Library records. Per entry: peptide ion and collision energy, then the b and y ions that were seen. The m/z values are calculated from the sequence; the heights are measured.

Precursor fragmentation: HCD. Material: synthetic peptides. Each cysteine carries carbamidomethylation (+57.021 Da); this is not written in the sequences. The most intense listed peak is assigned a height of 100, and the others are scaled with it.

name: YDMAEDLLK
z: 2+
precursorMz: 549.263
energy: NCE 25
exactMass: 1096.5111
mz_values: [147.113, 260.197, 279.098, 373.281, 410.138, 410.218, 467.731, 481.175, 488.308, 610.218, 617.350, 688.388, 725.245, 819.428, 838.329, 934.455, 951.413]
intensity_values: [6, 4, 72, 4, 9, 10, 1, 3, 7, 1, 24, 53, 1, 100, 1, 49, 1]
annotation: ["y(1)", "y(2)", "b(2)", "y(3)", "b(3)", "y(7)^2", "y(8)^2", "b(4)", "y(4)", "b(5)", "y(5)", "y(6)", "b(6)", "y(7)", "b(7)", "y(8)", "b(8)"]

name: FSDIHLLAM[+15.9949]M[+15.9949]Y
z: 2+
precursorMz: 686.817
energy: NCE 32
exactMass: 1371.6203
mz_values: [182.081, 235.108, 329.117, 350.135, 357.184, 413.727, 449.245, 463.219, 476.152, 522.763, 547.189, 596.280, 600.278, 660.273, 713.362, 773.357, 826.446, 897.483, 910.416, 1023.500, 1044.518, 1138.527, 1191.554, 1225.559]
intensity_values: [15, 16, 88, 42, 2, 4, 23, 6, 31, 31, 13, 14, 65, 3, 90, 3, 55, 100, 7, 2, 46, 4, 5, 4]
annotation: ["y(1)", "b(2)", "y(2)", "b(3)", "b(6)^2", "b(7)^2", "b(8)^2", "b(4)", "y(3)", "b(9)^2", "y(4)", "b(10)^2", "b(5)", "y(5)", "b(6)", "y(6)", "b(7)", "b(8)", "y(7)", "y(8)", "b(9)", "y(9)", "b(10)", "y(10)"]

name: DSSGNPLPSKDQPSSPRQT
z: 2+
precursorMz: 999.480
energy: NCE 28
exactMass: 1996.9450
mz_values: [203.066, 248.124, 347.120, 461.163, 501.278, 558.215, 588.310, 615.807, 664.334, 671.299, 675.342, 720.876, 768.352, 769.402, 772.395, 826.424, 854.934, 875.921, 898.450, 900.453, 939.951, 941.966, 983.479, 1015.480, 1098.506, 1143.575, 1226.565, 1230.607, 1327.660, 1440.744, 1537.797]
intensity_values: [1, 1, 2, 30, 31, 19, 10, 1, 45, 49, 4, 2, 2, 100, 61, 15, 13, 12, 17, 58, 16, 85, 4, 23, 32, 7, 16, 7, 83, 2, 3]
annotation: ["b(2)", "y(2)", "b(4)", "b(5)", "y(4)", "b(6)", "y(5)", "y(11)^2", "y(12)^2", "b(7)", "y(6)", "y(13)^2", "b(8)", "y(14)^2", "y(7)", "y(15)^2", "y(16)^2", "b(17)^2", "y(17)^2", "y(8)", "b(18)^2", "y(18)^2", "b(10)", "y(9)", "b(11)", "y(10)", "b(12)", "y(11)", "y(12)", "y(13)", "y(14)"]

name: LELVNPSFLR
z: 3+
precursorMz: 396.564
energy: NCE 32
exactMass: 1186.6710
mz_values: [175.119, 243.134, 288.203, 310.182, 356.218, 367.203, 435.271, 522.303, 619.356, 733.399, 832.468]
intensity_values: [41, 100, 25, 8, 20, 3, 25, 27, 66, 37, 12]
annotation: ["y(1)", "b(2)", "y(2)", "y(5)^2", "b(3)", "y(6)^2", "y(3)", "y(4)", "y(5)", "y(6)", "y(7)"]